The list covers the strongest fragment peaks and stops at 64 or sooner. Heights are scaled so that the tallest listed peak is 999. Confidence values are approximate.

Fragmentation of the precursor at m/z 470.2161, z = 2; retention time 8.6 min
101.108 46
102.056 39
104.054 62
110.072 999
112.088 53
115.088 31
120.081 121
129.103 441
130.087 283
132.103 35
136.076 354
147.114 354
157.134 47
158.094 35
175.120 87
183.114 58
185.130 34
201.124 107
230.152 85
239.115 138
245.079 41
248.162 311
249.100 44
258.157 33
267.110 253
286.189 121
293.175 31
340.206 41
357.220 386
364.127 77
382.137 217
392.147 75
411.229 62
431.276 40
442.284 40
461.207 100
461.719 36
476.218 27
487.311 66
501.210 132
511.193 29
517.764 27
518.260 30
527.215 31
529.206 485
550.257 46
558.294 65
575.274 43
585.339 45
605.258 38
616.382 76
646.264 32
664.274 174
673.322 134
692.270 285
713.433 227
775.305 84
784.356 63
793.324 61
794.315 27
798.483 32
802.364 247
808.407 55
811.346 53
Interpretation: HEDFYTK (prob. 99%)
Backbone bonds with an ion: 6 of 6 | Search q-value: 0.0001 | Order not fixed by the main ion series: none
Explained peaks: {"147.11": "y1+", "248.16": "y2+", "411.23": "y3+", "558.29": "y4+", "673.32": "y5+", "802.36": "y6+", "267.11": "b2+", "382.14": "b3+", "529.21": "b4+", "692.27": "b5+", "793.32": "b6+", "129.10": "y1-H2O+", "130.09": "y1-NH3+", "230.15": "y2-H2O+", "784.36": "y6-H2O+", "249.10": "b2-H2O+", "364.13": "b3-H2O+", "511.19": "b4-H2O+", "775.31": "b6-H2O+", "239.12": "a2+", "501.21": "a4+", "664.27": "a5+", "461.21": "precursor-H2O++", "245.08": "int ED", "392.15": "int EDF", "527.22": "int DFYT", "101.11": "K immonium", "102.06": "E immonium", "110.07": "H immonium", "120.08": "F immonium", "136.08": "Y immonium"}

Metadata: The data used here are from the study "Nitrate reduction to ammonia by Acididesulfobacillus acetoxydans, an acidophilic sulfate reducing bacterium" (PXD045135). The sample was prepared from Acididesulfobacillus acetoxydans. Experimental condition: strain: DSM 29876; material: cells; medium: anoxic basal medium with glycerol and yeast extract; time: mid-exponential phase; treatment: sulfate as electron acceptor (20 mM sulfate). The protease used was trypsin. MS2 spectra: HCD, acquired on Orbitrap Exploris 480.